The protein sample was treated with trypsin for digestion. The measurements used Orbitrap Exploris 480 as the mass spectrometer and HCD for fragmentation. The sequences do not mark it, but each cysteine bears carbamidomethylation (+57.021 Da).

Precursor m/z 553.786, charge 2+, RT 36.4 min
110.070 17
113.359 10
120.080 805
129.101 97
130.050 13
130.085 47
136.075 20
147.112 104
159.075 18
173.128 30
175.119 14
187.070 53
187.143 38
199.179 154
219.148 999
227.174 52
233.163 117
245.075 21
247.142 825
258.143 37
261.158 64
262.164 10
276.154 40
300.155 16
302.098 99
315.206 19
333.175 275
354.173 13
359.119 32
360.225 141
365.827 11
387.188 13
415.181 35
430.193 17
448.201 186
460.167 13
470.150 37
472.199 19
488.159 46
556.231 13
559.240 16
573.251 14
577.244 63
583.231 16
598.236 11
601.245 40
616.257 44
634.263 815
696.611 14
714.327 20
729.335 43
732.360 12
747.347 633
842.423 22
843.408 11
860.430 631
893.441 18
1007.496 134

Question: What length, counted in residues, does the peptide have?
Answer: It has 10 residues.

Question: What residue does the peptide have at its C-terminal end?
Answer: Lysine [K].

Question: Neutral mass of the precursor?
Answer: A neutral mass of 1105.557 Da follows from (m/z − 1.00728) × 2.

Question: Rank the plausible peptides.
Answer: VFLIGEDGEK - high, 99%

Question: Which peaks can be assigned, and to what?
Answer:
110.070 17 unknown
113.359 10 unknown
120.080 805 imm(F)
129.101 97 y1-H2O
130.050 13 unknown
130.085 47 y1-NH3
136.075 20 unknown
147.112 104 y1
159.075 18 internal-GE-CO
173.128 30 unknown
175.119 14 unknown
187.070 53 internal-GE
187.143 38 unknown
199.179 154 internal-LI-CO
219.148 999 a2
227.174 52 internal-LI
233.163 117 internal-FL-CO
245.075 21 internal-ED
247.142 825 b2
258.143 37 y2-H2O
261.158 64 internal-FL
262.164 10 unknown
276.154 40 y2
300.155 16 internal-IGE
302.098 99 internal-GED
315.206 19 unknown
333.175 275 y3
354.173 13 unknown
359.119 32 internal-GEDG
360.225 141 b3
365.827 11 unknown
387.188 13 unknown
415.181 35 internal-IGED
430.193 17 y4-H2O
448.201 186 y4
460.167 13 unknown
470.150 37 unknown
472.199 19 unknown
488.159 46 unknown
556.231 13 unknown
559.240 16 unknown
573.251 14 unknown
577.244 63 y5
583.231 16 unknown
598.236 11 unknown
601.245 40 unknown
616.257 44 y6-H2O
634.263 815 y6
696.611 14 unknown
714.327 20 unknown
729.335 43 y7-H2O
732.360 12 unknown
747.347 633 y7
842.423 22 y8-H2O
843.408 11 y8-NH3
860.430 631 y8
893.441 18 unknown
1007.496 134 y9